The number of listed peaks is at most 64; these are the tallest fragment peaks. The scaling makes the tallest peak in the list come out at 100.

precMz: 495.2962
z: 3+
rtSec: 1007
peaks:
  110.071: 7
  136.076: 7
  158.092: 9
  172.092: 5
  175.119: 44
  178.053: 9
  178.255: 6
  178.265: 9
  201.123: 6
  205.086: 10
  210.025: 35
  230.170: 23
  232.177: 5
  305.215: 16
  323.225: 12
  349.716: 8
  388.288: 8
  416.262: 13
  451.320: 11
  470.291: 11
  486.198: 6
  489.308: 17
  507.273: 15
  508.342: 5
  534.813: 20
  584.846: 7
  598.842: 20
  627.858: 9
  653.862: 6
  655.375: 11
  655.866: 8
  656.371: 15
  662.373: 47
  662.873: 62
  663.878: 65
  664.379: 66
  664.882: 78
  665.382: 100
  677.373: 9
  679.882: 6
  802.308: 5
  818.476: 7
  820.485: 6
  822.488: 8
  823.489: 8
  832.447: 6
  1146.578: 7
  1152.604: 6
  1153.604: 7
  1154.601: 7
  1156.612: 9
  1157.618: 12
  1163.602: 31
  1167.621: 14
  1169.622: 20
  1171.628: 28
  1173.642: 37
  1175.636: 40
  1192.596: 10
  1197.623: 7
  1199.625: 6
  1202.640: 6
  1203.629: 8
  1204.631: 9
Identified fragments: 175.119 is y1 +R | 416.262 is y3 +QL | 489.308 is y5^2 +K(tmtpro)E | 507.273 is b2 +(tmtpro)-SD | 470.291 is b3^2 +K(tmtpro) | 534.813 is b4^2 +E | 598.842 is b5^2 +Q | 158.092 is y1-17 | 305.215 is whole tag
ID: (tmtpro)-SDK(tmtpro)EQLR (strong)
Modifications: a TMTpro tag on the N-terminus and a TMTpro tag on K3 | Molecular formula: C51[13C]14H112N14[15N]4O20 | Monoisotopic mass: 1482.8651 Da | Precursor error: +1.1 ppm | Intensity explained: 15% | Cleavages seen: 5 of 6 | Neutral mass: 1482.867 Da | Order not fixed by the main ion series: S1-D2

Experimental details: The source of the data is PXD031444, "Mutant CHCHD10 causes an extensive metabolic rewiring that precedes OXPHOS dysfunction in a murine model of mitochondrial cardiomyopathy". Organism(s): Mus musculus. The sample: material: heart. Enzyme: trypsin. Spectra were acquired by HCD fragmentation; the instrument was Orbitrap Fusion Lumos.